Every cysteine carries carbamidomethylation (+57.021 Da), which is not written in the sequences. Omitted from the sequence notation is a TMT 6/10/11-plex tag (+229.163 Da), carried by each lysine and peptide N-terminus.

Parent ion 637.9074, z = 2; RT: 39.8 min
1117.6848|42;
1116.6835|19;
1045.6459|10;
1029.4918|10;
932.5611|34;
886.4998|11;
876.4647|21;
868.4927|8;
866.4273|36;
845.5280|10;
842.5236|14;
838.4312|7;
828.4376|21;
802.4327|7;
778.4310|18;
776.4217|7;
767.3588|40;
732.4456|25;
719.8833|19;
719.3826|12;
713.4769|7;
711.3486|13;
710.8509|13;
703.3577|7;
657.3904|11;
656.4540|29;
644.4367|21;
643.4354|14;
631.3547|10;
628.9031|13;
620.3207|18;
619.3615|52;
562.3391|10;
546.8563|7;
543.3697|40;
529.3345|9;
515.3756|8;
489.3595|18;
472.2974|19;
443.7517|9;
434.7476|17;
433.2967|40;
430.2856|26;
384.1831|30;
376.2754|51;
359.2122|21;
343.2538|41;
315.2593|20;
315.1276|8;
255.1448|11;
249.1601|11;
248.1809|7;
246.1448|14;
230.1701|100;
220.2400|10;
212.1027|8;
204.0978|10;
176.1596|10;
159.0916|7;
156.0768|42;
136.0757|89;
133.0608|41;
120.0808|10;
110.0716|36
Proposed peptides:
#1 LSLIGEGK 99%
Modifications: only the fixed ones | Precursor error: -0.7 ppm | Matched intensity: 38% | Bonds covered: 7 of 7 | Neutral mass: 1273.800 Da | Order not shown by the fragments: none
Annotation: cleaved tag = 230.1701, a1 = 315.2593, b1 = 343.2538, y1 = 376.2754, b2 = 430.2856, y2 = 433.2967, a3 = 515.3756, b3 = 543.3697, y3 = 562.3391, y4 = 619.3615, prec-H2O++ = 628.9031, b4 = 656.4540, b5 = 713.4769, y5 = 732.4456, b6 = 842.5236, y6 = 845.5280, y7 = 932.5611

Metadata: The sample was obtained from Oceanidesulfovibrio marinus. Sample details: run type: fraction series; strain: CS1; material: cells. Protease for the digest: trypsin. Acquired on Q Exactive Plus with HCD.